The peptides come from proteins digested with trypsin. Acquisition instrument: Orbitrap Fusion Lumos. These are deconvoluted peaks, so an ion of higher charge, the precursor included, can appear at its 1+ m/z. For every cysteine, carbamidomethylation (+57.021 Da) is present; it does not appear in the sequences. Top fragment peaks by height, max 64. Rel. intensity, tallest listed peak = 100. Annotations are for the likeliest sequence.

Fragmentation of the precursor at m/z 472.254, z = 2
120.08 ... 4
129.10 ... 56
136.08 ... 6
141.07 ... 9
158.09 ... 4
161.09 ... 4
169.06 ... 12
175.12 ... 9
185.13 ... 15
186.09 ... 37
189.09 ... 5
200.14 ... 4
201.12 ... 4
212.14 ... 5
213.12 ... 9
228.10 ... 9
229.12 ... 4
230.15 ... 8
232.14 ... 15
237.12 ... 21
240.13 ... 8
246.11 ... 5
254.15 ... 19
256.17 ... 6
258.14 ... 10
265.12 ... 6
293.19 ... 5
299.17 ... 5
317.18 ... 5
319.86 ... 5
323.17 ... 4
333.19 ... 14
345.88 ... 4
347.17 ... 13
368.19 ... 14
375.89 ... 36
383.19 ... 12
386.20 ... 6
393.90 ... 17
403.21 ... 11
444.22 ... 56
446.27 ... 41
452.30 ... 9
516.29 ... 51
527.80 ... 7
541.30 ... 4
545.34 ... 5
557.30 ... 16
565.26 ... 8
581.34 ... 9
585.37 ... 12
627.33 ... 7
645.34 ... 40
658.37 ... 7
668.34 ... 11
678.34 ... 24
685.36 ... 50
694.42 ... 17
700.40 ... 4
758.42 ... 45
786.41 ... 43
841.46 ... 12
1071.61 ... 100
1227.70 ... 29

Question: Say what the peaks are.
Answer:
mz,ion
256.17,y2 +TK(+8.01)
403.21,y3 +M(+15.99)
516.29,y4 +I
645.34,y5 +E
323.17,y5 2+
758.42,y6 +L
186.09,b2 +AN
299.17,b3 +L
541.30,b5 +EI
452.30,y4-CH4SO
581.34,y5-CH4SO
627.33,y5-H2O
694.42,y6-CH4SO
169.06,b2-NH3
158.09,a2

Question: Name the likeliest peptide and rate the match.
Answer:
- ANLEIM(+15.99)TK(+8.01), near certain